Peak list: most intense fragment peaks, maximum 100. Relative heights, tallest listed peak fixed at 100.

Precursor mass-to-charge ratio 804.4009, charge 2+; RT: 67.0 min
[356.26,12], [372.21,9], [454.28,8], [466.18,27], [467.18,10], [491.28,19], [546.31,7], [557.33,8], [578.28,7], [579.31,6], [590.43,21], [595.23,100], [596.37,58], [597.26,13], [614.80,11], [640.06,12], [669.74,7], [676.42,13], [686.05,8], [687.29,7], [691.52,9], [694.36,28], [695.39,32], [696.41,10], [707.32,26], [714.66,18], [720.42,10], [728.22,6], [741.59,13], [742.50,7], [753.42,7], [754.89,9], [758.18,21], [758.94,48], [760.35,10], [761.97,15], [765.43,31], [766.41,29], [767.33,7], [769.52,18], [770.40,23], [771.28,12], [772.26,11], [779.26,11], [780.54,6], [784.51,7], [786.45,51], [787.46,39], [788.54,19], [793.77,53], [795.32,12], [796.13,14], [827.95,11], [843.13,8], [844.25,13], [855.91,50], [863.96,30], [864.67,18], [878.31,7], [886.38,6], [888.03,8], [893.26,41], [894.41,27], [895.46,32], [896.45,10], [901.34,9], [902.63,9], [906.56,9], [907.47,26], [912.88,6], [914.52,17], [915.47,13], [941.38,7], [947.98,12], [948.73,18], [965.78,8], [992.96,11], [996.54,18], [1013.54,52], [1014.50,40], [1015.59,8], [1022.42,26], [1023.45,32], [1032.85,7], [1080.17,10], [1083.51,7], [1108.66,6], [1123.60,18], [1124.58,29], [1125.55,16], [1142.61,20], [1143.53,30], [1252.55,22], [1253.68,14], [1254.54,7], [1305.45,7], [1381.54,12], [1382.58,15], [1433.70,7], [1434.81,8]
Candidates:
- ILEETQEAVEYQR (confidence 99%)
Modifications: none; Chemical formula: C69H110N18O26; Backbone bonds with an ion: 10 of 12; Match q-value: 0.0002; Protein: Charged multivesicular body protein 6 (CHMP6, A0A8C0PSH3); Position in protein: 126-138; Protein's organism: Canis lupus; Measured neutral mass: 1606.787 Da
Ions assigned: b3 = 356.26, y3 = 466.18, y4-17 = 578.28, y4 = 595.23, y11^2+ = 691.52, y5 = 694.36, y6 = 765.43, prec-18^2+ = 795.32, a8 = 886.38, y7 = 894.41, b8 = 914.52, b9-17 = 996.54, b9 = 1013.54, b9 iso1 = 1014.50, y8 = 1022.42, y9 = 1123.60, b10-18 = 1124.58, b10 = 1142.61, y10 = 1252.55, y10 iso1 = 1253.68, y11 = 1381.54, b12 = 1433.70

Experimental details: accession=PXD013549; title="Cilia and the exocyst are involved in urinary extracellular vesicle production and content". Taxonomy: Canis lupus familiaris. Experimental condition: strain: MDCK; material: extracellular vesicles from conditioned medium; medium: MEM with 5% exosome-depleted FBS; extract: ultracentrifugation pellet, tryptic digest. Proteolysis: trypsin. What were the spectra measured on? LTQ Orbitrap Elite. MS2 resolution: low (0.5 m/z tolerance).